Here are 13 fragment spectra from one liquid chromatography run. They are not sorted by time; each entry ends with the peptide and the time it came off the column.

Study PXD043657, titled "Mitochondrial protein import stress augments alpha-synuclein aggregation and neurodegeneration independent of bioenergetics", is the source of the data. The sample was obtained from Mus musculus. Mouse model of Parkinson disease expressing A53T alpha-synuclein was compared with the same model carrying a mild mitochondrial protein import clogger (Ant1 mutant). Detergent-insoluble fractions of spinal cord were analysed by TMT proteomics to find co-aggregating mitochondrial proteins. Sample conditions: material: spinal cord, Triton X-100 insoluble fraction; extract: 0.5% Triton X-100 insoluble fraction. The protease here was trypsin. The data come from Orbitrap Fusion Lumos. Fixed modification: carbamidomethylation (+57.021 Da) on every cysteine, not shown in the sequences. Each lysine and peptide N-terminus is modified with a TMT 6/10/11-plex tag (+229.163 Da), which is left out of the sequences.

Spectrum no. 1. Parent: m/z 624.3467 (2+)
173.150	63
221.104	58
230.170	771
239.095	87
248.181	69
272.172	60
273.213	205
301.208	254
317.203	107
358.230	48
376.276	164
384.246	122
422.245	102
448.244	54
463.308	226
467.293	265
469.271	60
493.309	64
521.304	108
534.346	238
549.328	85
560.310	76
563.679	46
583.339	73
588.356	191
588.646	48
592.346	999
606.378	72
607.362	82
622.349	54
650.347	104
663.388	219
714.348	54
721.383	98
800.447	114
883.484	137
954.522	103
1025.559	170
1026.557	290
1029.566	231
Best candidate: AM[+15.9949]HEASK [secure]
Annotation:
m/z 230.170: intact tag
m/z 273.213: a(1)
m/z 301.208: b(1)
m/z 376.276: y(1)
m/z 384.246: b(2)-CH4SO
m/z 448.244: b(2)
m/z 463.308: y(2)
m/z 521.304: b(3)-CH4SO
m/z 534.346: y(3)
m/z 592.346: parent-CH4SO²⁺
m/z 650.347: b(4)-CH4SO
m/z 663.388: y(4)
m/z 714.348: b(4)
m/z 721.383: b(5)-CH4SO
m/z 800.447: y(5)
m/z 883.484: y(6)-CH4SO
tR = 13.4 min

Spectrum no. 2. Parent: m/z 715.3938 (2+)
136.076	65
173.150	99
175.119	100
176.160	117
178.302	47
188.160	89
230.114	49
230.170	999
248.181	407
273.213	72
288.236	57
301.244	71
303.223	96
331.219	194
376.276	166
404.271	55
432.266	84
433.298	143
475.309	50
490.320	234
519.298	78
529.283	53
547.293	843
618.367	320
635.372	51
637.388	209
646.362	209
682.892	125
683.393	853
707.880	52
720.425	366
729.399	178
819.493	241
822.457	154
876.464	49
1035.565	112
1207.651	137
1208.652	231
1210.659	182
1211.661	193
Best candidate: TTDVM[+15.9949]FGGK [secure]
Annotation:
m/z 230.170: intact tag
m/z 303.223: a(1)
m/z 331.219: b(1)
m/z 376.276: y(1)
m/z 404.271: a(2)
m/z 432.266: b(2)
m/z 433.298: y(2)
m/z 490.320: y(3)
m/z 519.298: a(3)
m/z 529.283: b(3)-H2O
m/z 547.293: b(3)
m/z 618.367: a(4)
m/z 637.388: y(4)
m/z 646.362: b(4)
m/z 683.393: parent-CH4SO²⁺
m/z 720.425: y(5)-CH4SO
m/z 729.399: b(5)-CH4SO
m/z 819.493: y(6)-CH4SO
m/z 876.464: b(6)-CH4SO
m/z 1035.565: y(8)-CH4SO
tR = 72.2 min

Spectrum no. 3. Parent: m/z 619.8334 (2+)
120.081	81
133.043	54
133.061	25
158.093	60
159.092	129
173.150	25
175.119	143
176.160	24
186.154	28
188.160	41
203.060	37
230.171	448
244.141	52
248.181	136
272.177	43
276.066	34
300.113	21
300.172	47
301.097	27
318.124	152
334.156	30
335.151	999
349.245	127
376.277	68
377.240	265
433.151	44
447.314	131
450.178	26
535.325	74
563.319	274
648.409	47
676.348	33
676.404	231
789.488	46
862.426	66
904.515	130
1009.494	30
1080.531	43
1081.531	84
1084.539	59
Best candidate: FWLIDCR [secure]
Annotation:
m/z 120.081: imm(F)
m/z 133.043: imm(C(cam))
m/z 158.093: y(1)-NH3
m/z 159.092: imm(W)
m/z 175.119: y(1)
m/z 230.171: intact tag
m/z 272.177: int(WL-CO)
m/z 276.066: int(DC)
m/z 300.172: int(WL)
m/z 318.124: y(2)-NH3
m/z 335.151: y(2)
m/z 349.245: a(1)
m/z 377.240: b(1)
m/z 433.151: y(3)-NH3
m/z 450.178: y(3)
m/z 535.325: a(2)
m/z 563.319: b(2)
m/z 648.409: a(3)
m/z 676.348: y(5)
m/z 676.404: b(3)
m/z 789.488: b(4)
m/z 862.426: y(6)
m/z 904.515: b(5)
tR = 99.7 min

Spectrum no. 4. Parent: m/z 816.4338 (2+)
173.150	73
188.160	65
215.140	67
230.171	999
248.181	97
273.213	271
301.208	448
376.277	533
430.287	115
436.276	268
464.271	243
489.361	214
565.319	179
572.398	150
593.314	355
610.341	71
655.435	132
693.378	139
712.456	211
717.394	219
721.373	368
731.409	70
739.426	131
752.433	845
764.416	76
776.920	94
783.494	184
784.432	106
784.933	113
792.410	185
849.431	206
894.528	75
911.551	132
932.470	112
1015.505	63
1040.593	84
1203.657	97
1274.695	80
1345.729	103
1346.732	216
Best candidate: AYEQAGM[+15.9949]M[+15.9949]LK [secure]
Annotation:
m/z 230.171: intact tag
m/z 273.213: a(1)
m/z 301.208: b(1)
m/z 376.277: y(1)
m/z 436.276: a(2)
m/z 464.271: b(2)
m/z 489.361: y(2)
m/z 565.319: a(3)
m/z 572.398: y(3)-CH4SO
m/z 593.314: b(3)
m/z 693.378: a(4)
m/z 721.373: b(4)
m/z 764.416: a(5)
m/z 784.432: parent-CH4SO²⁺
m/z 784.933: parent-CH4SO²⁺+i
m/z 792.410: b(5)
m/z 849.431: b(6)
m/z 932.470: b(7)-CH4SO
tR = 64.7 min

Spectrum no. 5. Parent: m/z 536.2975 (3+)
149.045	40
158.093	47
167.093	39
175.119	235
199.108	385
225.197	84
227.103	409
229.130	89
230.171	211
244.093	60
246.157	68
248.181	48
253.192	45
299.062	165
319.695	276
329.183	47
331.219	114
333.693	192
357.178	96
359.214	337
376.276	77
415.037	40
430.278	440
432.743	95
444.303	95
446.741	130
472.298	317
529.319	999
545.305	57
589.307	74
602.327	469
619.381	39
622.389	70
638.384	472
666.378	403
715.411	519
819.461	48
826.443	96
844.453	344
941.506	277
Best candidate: ELGHPEIGDAIAR [secure]
Annotation:
m/z 158.093: y(1)-NH3
m/z 175.119: y(1)
m/z 199.108: int(PE-CO)
m/z 227.103: int(PE)
m/z 229.130: y(2)-NH3
m/z 230.171: intact tag
m/z 244.093: int(GDA)
m/z 246.157: y(2)
m/z 331.219: a(1)
m/z 333.693: b(4)²⁺
m/z 357.178: int(IGDA)
m/z 359.214: b(1)
m/z 430.278: y(4)
m/z 444.303: a(2)
m/z 446.741: b(6)²⁺
m/z 472.298: b(2)
m/z 529.319: b(3)
m/z 545.305: y(5)
m/z 589.307: b(9)²⁺
m/z 602.327: y(6)
m/z 638.384: a(4)
m/z 666.378: b(4)
m/z 715.411: y(7)
m/z 826.443: y(8)-H2O
m/z 844.453: y(8)
m/z 941.506: y(9)
tR = 70.2 min

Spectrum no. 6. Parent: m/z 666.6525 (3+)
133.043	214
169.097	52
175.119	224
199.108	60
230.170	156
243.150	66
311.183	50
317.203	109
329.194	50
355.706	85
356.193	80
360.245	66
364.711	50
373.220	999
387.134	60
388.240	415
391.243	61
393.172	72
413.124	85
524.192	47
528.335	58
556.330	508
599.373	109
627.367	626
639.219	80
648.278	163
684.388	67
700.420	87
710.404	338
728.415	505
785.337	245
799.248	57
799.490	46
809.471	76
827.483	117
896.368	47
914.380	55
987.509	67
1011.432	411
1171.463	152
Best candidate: SAPAATVCPEHCDPTR [secure]
Annotation:
m/z 133.043: imm(C(cam))
m/z 169.097: int(AP)
m/z 175.119: y(1)
m/z 199.108: int(PT)
m/z 230.170: intact tag
m/z 317.203: b(1)
m/z 356.193: y(3)-NH3
m/z 360.245: a(2)
m/z 373.220: y(3)
m/z 387.134: int(CPE)
m/z 388.240: b(2)
m/z 393.172: y(6)²⁺
m/z 413.124: int(HCD)
m/z 524.192: int(CPEH)
m/z 528.335: a(4)
m/z 556.330: b(4)
m/z 599.373: a(5)
m/z 627.367: b(5)
m/z 639.219: int(PEHCD)
m/z 648.278: y(5)
m/z 700.420: a(6)
m/z 710.404: b(6)-H2O
m/z 728.415: b(6)
m/z 785.337: y(6)
m/z 799.490: a(7)
m/z 809.471: b(7)-H2O
m/z 827.483: b(7)
m/z 896.368: y(7)-H2O
m/z 914.380: y(7)
m/z 987.509: b(8)
m/z 1011.432: y(8)
m/z 1171.463: y(9)
tR = 41.8 min

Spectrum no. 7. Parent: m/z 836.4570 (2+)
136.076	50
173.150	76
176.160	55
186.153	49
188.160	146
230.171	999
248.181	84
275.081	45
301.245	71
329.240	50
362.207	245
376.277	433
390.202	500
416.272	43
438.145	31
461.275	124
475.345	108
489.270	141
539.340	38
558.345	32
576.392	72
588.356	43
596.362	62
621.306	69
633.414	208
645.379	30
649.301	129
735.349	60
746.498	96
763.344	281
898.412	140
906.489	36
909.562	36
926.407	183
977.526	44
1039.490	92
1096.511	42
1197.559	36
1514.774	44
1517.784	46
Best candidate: CVCNYLGTVK [secure]
Annotation:
m/z 136.076: imm(Y)
m/z 230.171: intact tag
m/z 275.081: int(CN)
m/z 362.207: a(1)
m/z 376.277: y(1)
m/z 390.202: b(1)
m/z 438.145: int(CNY)
m/z 461.275: a(2)
m/z 475.345: y(2)
m/z 489.270: b(2)
m/z 576.392: y(3)
m/z 621.306: a(3)
m/z 633.414: y(4)
m/z 649.301: b(3)
m/z 735.349: a(4)
m/z 746.498: y(5)
m/z 763.344: b(4)
m/z 898.412: a(5)
m/z 909.562: y(6)
m/z 926.407: b(5)
m/z 1039.490: b(6)
m/z 1096.511: b(7)
m/z 1197.559: b(8)
Probable co-eluting peptide: VTQSNFAVGYK (2+), giving y(2) 539.340, b(3) 558.345, y(3) 596.362, b(4) 645.379, b(6) 906.489, b(7) 977.526
tR = 77.8 min

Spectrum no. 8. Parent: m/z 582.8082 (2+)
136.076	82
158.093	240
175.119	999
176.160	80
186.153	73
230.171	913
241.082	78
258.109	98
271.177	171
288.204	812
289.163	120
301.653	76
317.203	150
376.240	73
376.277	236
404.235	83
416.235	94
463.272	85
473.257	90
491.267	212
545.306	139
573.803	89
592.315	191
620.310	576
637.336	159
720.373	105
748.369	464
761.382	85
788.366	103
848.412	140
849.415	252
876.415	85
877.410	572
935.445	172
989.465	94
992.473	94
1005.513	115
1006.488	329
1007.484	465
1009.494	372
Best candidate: SSSEQELR [secure]
Annotation:
m/z 158.093: y(1)-NH3
m/z 175.119: y(1)
m/z 230.171: intact tag
m/z 258.109: int(EQ)
m/z 271.177: y(2)-NH3
m/z 288.204: y(2)
m/z 317.203: b(1)
m/z 376.240: a(2)
m/z 404.235: b(2)
m/z 463.272: a(3)
m/z 473.257: b(3)-H2O
m/z 491.267: b(3)
m/z 545.306: y(4)
m/z 573.803: parent-H2O²⁺
m/z 592.315: a(4)
m/z 620.310: b(4)
m/z 720.373: a(5)
m/z 748.369: b(5)
m/z 761.382: y(6)
m/z 848.412: y(7)
m/z 849.415: a(6)
m/z 877.410: b(6)
tR = 18.7 min

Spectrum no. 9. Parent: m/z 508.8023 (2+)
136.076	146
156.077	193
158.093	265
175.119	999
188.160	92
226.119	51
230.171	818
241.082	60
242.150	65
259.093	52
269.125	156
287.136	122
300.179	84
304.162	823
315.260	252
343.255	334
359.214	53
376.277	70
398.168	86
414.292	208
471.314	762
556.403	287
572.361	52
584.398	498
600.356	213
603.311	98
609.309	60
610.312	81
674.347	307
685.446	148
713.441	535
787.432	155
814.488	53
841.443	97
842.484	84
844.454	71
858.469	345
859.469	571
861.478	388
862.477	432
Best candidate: LAGIEER [secure]
Annotation:
m/z 158.093: y(1)-NH3
m/z 175.119: y(1)
m/z 230.171: intact tag
m/z 241.082: int(EE-H2O)
m/z 242.150: int(AGI)
m/z 259.093: int(EE)
m/z 287.136: y(2)-NH3
m/z 304.162: y(2)
m/z 315.260: a(1)
m/z 343.255: b(1)
m/z 414.292: b(2)
m/z 471.314: b(3)
m/z 556.403: a(4)
m/z 584.398: b(4)
m/z 603.311: y(5)
m/z 674.347: y(6)
m/z 685.446: a(5)
m/z 713.441: b(5)
m/z 814.488: a(6)
m/z 842.484: b(6)
tR = 58.3 min

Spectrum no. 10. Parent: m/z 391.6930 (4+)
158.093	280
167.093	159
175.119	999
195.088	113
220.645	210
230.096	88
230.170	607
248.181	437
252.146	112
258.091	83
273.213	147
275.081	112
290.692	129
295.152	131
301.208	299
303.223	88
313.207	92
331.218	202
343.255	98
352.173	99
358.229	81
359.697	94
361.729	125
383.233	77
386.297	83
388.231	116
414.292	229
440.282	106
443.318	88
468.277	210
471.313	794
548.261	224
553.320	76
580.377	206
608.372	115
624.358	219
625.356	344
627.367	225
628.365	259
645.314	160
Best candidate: THPCGHPCGGVR [secure]
Annotation:
m/z 158.093: y(1)-NH3
m/z 175.119: y(1)
m/z 230.170: intact tag
m/z 275.081: int(CGG)
m/z 303.223: a(1)
m/z 331.218: b(1)
m/z 388.231: y(4)
m/z 440.282: a(2)
m/z 468.277: b(2)
m/z 548.261: y(5)
m/z 645.314: y(6)
tR = 10.7 min

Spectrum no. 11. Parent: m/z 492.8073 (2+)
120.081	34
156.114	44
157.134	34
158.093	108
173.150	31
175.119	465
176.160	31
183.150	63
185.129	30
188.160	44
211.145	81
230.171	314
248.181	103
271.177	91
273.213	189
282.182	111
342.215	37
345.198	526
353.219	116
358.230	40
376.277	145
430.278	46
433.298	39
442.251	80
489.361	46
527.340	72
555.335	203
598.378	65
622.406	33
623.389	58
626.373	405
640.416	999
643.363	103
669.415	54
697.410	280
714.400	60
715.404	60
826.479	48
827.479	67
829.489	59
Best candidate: DPLAALR [secure]
Annotation:
m/z 157.134: int(LA-CO)
m/z 158.093: y(1)-NH3
m/z 175.119: y(1)
m/z 183.150: int(PL-CO)
m/z 185.129: int(LA)
m/z 211.145: int(PL)
m/z 230.171: intact tag
m/z 271.177: y(2)-NH3
m/z 282.182: int(PLA)
m/z 342.215: y(3)-NH3
m/z 345.198: b(1)
m/z 353.219: int(PLAA)
m/z 430.278: y(4)
m/z 442.251: b(2)
m/z 527.340: a(3)
m/z 555.335: b(3)
m/z 598.378: a(4)
m/z 623.389: y(6)-NH3
m/z 626.373: b(4)
m/z 640.416: y(6)
m/z 669.415: a(5)
m/z 697.410: b(5)
tR = 81.2 min

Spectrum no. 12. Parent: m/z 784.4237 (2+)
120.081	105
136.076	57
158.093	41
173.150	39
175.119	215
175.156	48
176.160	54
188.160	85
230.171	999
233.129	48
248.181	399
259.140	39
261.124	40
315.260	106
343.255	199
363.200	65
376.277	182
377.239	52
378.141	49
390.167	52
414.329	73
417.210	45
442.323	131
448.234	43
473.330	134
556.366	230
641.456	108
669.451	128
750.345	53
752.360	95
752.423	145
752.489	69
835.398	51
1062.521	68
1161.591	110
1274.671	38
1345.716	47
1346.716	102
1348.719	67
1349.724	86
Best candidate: LVNIM[+15.9949]PYESTR [secure]
Annotation:
m/z 136.076: imm(Y)
m/z 158.093: y(1)-NH3
m/z 175.119: y(1)
m/z 230.171: intact tag
m/z 259.140: y(2)-NH3
m/z 315.260: a(1)
m/z 343.255: b(1)
m/z 363.200: y(3)
m/z 390.167: int(PYE)
m/z 414.329: a(2)
m/z 442.323: b(2)
m/z 556.366: b(3)
m/z 641.456: a(4)
m/z 669.451: b(4)
m/z 752.360: y(6)
m/z 752.423: parent-CH4SO²⁺
m/z 752.489: b(5)-CH4SO
m/z 835.398: y(7)-CH4SO
m/z 1062.521: y(9)-CH4SO
m/z 1161.591: y(10)-CH4SO
m/z 1274.671: b(9)-H2O
tR = 86.5 min

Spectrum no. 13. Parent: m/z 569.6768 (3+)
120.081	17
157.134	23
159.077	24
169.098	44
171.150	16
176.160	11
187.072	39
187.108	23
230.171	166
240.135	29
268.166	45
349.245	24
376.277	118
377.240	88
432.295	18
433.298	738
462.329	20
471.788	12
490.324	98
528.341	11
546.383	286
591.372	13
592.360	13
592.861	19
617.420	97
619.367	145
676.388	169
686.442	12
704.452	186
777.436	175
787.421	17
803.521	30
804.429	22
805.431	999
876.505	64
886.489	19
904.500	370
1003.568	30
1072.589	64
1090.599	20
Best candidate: FIEGEVVSALGK [secure]
Annotation:
m/z 120.081: imm(F)
m/z 159.077: int(SA)
m/z 169.098: int(VS-H2O)
m/z 187.072: int(EG)
m/z 187.108: int(VS)
m/z 230.171: intact tag
m/z 349.245: a(1)
m/z 376.277: y(1)
m/z 377.240: b(1)
m/z 433.298: y(2)
m/z 462.329: a(2)
m/z 490.324: b(2)
m/z 546.383: y(3)
m/z 591.372: a(3)
m/z 617.420: y(4)
m/z 619.367: b(3)
m/z 676.388: b(4)
m/z 686.442: y(5)-H2O
m/z 704.452: y(5)
m/z 777.436: a(5)
m/z 787.421: b(5)-H2O
m/z 803.521: y(6)
m/z 805.431: b(5)
m/z 876.505: a(6)
m/z 886.489: b(6)-H2O
m/z 904.500: b(6)
m/z 1003.568: b(7)
m/z 1072.589: b(8)-H2O
m/z 1090.599: b(8)
tR = 111.2 min